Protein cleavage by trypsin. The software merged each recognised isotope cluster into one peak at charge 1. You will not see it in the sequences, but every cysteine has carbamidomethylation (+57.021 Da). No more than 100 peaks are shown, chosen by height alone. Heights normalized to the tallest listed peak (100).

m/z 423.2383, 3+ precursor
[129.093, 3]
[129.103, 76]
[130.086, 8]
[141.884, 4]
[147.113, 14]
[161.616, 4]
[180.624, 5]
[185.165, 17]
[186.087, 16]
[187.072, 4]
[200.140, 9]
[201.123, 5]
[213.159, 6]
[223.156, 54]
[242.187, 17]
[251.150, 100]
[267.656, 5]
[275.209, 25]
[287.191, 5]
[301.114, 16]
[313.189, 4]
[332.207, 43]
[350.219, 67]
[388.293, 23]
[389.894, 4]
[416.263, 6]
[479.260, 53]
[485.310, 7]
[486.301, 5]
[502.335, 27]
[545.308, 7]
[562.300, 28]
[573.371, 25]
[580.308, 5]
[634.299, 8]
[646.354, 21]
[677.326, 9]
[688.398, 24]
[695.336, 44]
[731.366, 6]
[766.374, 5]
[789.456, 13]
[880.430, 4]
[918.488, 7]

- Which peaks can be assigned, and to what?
  147.113 [y1 +K] | 275.209 [y2 +K] | 388.293 [y3 +L] | 502.335 [y4 +N] | 573.371 [y5 +A] | 287.191 [y5^2] | 688.398 [y6 +D] | 789.456 [y7 +T] | 918.488 [y8 +E] | 251.150 [b2 +HL] | 350.219 [b3 +V] | 479.260 [b4 +E] | 580.308 [b5 +T] | 695.336 [b6 +D] | 766.374 [b7 +A] | 129.103 [y1-18] | 130.086 [y1-17] | 485.310 [y4-17] | 332.207 [b3-18] | 562.300 [b5-18] | 677.326 [b6-18] | 223.156 [a2] | 185.165 [internal-LV-28] | 186.087 [internal-AN] | 187.072 [internal-DA] | 213.159 [internal-LV] | 242.187 [internal-LK] | 301.114 [internal-DAN]

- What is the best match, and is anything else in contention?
  HLVETDANLKK
Confidence: 99%

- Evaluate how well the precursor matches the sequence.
  The expected m/z is 423.2383, making the error -0.1 ppm.

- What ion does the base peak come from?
  The ion b2 accounts for m/z 251.150: the first 2 residues (HL), charge 1+.

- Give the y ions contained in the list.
  y1, y2, y3, y4, y5, y6, y7 and y8.

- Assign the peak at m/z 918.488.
  m/z 918.488 = y8; the last 8 residues (ETDANLKK), charge 1+.